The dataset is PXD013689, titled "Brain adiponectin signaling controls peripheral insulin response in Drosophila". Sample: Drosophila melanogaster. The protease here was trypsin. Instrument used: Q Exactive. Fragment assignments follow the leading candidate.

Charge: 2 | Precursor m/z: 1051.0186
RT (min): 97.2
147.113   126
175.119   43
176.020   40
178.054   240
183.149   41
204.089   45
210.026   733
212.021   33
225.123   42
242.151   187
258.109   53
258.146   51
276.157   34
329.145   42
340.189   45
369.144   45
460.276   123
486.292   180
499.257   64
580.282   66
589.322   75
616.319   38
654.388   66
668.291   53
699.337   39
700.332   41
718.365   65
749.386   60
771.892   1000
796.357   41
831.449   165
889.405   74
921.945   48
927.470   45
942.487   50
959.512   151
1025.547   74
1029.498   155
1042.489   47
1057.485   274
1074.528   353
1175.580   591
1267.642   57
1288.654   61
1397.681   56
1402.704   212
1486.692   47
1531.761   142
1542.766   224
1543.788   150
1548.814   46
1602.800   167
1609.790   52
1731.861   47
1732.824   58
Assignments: 147.113 -> y1 | 460.276 -> y4 | 589.322 -> y5 | 718.365 -> y6 | 831.449 -> y7 | 959.512 -> y8 | 1074.528 -> y9 | 1175.580 -> y10 | 1288.654 -> y11 | 1402.704 -> y12 | 1531.761 -> y13 | 1602.800 -> y14 | 1731.861 -> y15 | 242.151 -> b2 | 499.257 -> b4 | 699.337 -> b6 | 942.487 -> y8-17 | 1057.485 -> y9-17 | 921.945 -> y16-17^2+ | 225.123 -> b2-17 | 796.357 -> b7-17 | 1042.489 -> prec-17^2+ | 258.109 -> QE internal | 329.145 -> QEA internal
ID: LQQEAENITN[Deamidated]QLEEAELK
Confidence: 98%
Runners-up: nothing close
PTMs: deamidation on N10
Precursor mass error: +0.2 ppm
Intensity explained: 45%
Backbone bonds with an ion: 14 of 17
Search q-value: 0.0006
Order not shown by the fragments: L1-Q2, A15-L17